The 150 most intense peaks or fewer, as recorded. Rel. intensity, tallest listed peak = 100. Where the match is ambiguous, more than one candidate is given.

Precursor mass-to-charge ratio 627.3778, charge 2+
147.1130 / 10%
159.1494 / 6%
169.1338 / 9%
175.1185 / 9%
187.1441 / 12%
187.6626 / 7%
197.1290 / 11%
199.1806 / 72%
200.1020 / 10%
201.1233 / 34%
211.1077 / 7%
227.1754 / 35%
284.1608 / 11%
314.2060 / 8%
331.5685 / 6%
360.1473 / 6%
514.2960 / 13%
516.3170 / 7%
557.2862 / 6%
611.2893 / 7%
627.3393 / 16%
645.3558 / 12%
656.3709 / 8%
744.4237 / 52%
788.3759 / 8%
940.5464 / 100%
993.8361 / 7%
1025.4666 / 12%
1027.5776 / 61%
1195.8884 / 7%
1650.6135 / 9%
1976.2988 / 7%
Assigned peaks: 147.11 y1, 169.13 internal PV-CO, 197.13 internal PV, 199.18 a2, 201.12 internal LS, 227.18 b2, 284.16 internal SPV, 314.21 b3, 514.30 y9++, 516.32 y4, 645.36 y5, 744.42 y6, 940.55 y8, 1027.58 y9
Likeliest peptide: ILSPVVEIQQK, 0.99
Theoretical neutral mass: 1252.7391 Da
Bonds covered: 6 of 10
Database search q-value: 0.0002
Neutral mass: 1252.741 Da
Residues the ladder does not order: P4-V5, I8-Q10

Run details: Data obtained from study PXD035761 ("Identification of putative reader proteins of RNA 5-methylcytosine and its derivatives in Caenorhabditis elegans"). The sample comes from Caenorhabditis elegans. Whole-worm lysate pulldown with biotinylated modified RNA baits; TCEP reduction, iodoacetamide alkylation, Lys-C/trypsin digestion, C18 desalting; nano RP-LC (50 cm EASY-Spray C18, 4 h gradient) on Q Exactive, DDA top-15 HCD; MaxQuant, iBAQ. Conditions of this sample: material: whole worm lysate, RNA bait pulldown; time: gravid adult; medium: NGM plates with E. coli HB101. The proteins had been digested by trypsin. Instrument for these spectra: Q Exactive. Fragment peaks have been charge-reduced to 1+ wherever their charge could be determined.